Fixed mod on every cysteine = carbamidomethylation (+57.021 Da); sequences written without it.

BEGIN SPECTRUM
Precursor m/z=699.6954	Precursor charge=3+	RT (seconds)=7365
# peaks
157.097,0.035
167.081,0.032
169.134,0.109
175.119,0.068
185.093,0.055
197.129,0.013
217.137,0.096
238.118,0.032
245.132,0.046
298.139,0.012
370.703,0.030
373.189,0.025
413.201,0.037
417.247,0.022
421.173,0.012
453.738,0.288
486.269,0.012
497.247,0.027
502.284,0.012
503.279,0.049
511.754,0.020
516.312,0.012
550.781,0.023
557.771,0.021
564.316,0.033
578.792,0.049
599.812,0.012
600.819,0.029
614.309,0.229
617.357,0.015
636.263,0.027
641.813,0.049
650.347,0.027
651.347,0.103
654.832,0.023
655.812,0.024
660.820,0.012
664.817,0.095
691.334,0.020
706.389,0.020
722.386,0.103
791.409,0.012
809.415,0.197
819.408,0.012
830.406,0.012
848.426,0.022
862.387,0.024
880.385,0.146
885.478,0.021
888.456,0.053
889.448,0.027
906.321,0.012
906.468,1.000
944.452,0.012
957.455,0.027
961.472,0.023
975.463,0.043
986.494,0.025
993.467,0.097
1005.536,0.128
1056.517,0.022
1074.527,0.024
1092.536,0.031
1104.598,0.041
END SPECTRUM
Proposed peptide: LMAGSTGFDLVVPSASFLER [confident]
Modifications: none; Elemental formula: C94H149N23O29S; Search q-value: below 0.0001; Taxon: Escherichia coli; Observed mass: 2096.064 Da; Residues whose order the peaks leave open: L1-M2, A3-G4, S5-D9, L18-E19
Ion assignments:
- 175.119: y1
- 417.247: y3
- 564.316: y4
- 651.347: y5
- 722.386: y6
- 809.415: y7
- 906.468: y8
- 453.738: y8 2+
- 1005.536: y9
- 503.279: y9 2+
- 1104.598: y10
- 245.132: b2
- 373.189: b4
- 880.385: b9
- 993.467: b10
- 1092.536: b11
- 791.409: y7-H2O
- 888.456: y8-H2O
- 889.448: y8-NH3
- 862.387: b9-H2O
- 975.463: b10-H2O
- 1074.527: b11-H2O
- 217.137: a2
- 157.097: int. PS-CO
- 167.081: int. PS-H2O
- 169.134: int. VP-CO
- 185.093: int. PS
- 197.129: int. VP
- 421.173: int. TGFD

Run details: The study's record names Escherichia coli and Bacillus subtilis subsp. subtilis 6051-HGW. Conditions of this sample: strain: K12; material: cells; medium: M9 minimal medium with glucose; treatment: glucose-2-13C labeling; dose: 0% 13C2 glucose (natural abundance). The digestion used trypsin. Precursors were fragmented using HCD; instrument: Q Exactive Plus.